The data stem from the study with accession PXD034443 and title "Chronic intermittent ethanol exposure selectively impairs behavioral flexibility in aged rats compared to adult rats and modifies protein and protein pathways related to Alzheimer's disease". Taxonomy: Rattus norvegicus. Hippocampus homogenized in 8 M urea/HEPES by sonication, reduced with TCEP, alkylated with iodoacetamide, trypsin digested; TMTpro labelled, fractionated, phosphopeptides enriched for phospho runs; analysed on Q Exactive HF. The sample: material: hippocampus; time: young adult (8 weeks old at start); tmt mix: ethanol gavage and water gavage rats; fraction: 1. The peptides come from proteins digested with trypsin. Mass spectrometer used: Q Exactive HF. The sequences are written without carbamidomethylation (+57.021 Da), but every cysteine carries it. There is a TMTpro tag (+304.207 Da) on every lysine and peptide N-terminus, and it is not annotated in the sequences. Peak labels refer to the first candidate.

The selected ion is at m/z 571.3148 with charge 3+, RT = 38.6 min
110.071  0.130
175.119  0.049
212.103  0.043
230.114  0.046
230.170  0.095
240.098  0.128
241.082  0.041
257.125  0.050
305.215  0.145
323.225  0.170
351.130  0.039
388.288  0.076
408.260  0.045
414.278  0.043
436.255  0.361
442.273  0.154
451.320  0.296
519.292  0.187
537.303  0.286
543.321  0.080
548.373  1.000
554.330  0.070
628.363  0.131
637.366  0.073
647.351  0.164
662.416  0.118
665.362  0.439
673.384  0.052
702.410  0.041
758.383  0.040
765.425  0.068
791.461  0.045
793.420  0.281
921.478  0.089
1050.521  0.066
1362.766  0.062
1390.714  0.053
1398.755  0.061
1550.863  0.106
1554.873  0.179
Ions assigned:
451.320 y1
548.373 y2
662.416 y3
791.461 y4
436.255 b1
537.303 b2
665.362 b3
793.420 b4
921.478 b5
1050.521 b6
519.292 b2-H2O
647.351 b3-H2O
408.260 a1
637.366 a3
765.425 a4
212.103 internal-NP
230.114 internal-TQ
257.125 internal-QQ
305.215 cleaved tag
Putative peptide: MTQQQENPK
Match probability: 99%
Modified residues: only the fixed ones | Molecular formula: C60[13C]14H124N16[15N]4O23S | Monoisotopic mass: 1710.9220 Da | Mass error: +0.3 ppm | Matched intensity: 68% | Bond coverage: 8 of 8 | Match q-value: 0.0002 | Protein: Protein flightless-1 homolog (Flii, Q5RKI5) | Organism: Rattus norvegicus | Residues the ladder does not order: none